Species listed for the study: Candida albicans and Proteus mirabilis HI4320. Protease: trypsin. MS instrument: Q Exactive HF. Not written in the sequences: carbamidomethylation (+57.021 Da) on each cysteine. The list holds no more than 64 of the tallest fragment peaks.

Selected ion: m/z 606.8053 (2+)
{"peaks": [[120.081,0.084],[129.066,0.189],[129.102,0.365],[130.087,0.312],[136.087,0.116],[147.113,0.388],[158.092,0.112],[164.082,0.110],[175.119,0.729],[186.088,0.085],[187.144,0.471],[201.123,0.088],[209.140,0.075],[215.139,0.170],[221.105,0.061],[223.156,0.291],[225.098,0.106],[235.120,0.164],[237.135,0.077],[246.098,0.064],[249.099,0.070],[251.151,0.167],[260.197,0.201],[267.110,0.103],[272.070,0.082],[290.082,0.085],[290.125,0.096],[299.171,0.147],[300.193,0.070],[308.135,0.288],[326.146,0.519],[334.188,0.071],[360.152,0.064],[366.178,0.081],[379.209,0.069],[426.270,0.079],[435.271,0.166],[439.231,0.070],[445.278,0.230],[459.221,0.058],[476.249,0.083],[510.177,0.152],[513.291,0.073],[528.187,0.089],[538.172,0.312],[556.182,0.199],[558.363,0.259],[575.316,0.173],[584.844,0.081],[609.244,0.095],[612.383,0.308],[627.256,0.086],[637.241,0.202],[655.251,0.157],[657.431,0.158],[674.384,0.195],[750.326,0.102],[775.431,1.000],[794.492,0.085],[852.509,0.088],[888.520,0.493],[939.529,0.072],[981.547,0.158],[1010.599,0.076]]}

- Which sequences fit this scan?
  1) ECEHVLGQLK (prob. 99%)

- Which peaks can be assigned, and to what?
  147.113 y1, 260.197 y2, 445.278 y4, 558.363 y5, 657.431 y6, 794.492 y7, 290.082 b2, 556.182 b4, 655.251 b5, 129.102 y1-H2O, 130.087 y1-NH3, 272.070 b2-H2O, 538.172 b4-H2O, 637.241 b5-H2O, 750.326 b6-H2O, 528.187 a4, 627.256 a5, 299.171 internal LGQ, 366.178 internal EHV
Looks chimeric with: TSHITVVVSDR [z=2] - 175.119 y1, 326.146 b3, 439.231 b4, 476.249 y4, 575.316 y5, 674.384 y6, 775.431 y7, 888.520 y8